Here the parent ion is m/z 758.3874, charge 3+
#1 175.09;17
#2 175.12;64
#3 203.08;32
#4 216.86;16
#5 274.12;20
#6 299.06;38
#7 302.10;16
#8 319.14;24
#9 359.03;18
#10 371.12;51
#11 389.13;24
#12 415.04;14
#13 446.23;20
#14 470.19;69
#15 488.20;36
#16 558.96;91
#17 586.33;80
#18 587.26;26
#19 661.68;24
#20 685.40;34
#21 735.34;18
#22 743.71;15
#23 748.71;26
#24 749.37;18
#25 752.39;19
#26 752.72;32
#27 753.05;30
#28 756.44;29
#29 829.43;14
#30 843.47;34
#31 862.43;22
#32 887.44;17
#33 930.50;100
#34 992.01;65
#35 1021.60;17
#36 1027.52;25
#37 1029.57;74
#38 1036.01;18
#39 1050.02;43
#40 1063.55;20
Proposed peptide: MAAPIDRVGQTIERMGSGVER, 90%
Modified residues: none
Monoisotopic mass: 2272.1416 Da
Mass error: -0.5 ppm
Explained intensity: 27%
Bond coverage: 5 of 20
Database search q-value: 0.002
Taxon: Mus musculus
Precursor neutral mass: 2272.140 Da
Order not fixed by the main ion series: M1-A2, P4-E13, M15-E20
Marked peaks: 175.12 is y1 +R; 735.34 is y7; 446.23 is y8++ +R; 203.08 is b2 +MA; 274.12 is b3 +A; 1050.02 is b20++; 829.43 is y15-NH3++; 992.01 is y18-NH3++; 1027.52 is y19-NH3++; 175.09 is a2; 752.39 is prec-H2O+++; 752.72 is prec-H2O+++ isotope

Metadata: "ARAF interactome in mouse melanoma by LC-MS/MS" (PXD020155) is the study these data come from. This one is from Mus musculus. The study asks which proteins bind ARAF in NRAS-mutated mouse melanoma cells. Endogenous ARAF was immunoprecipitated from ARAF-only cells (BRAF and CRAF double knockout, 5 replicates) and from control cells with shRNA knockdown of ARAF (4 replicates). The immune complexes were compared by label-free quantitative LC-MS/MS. The sample: strain: NRAS-mutated mouse melanoma cells; material: cultured melanoma cells; medium: HAM F-12 with 10% fetal bovine serum; extract: anti-ARAF immunoprecipitation, on-bead tryptic digest. Peptides were generated by digestion with trypsin. The fragmentation method was HCD, and the measurements were made on Q Exactive HF-X.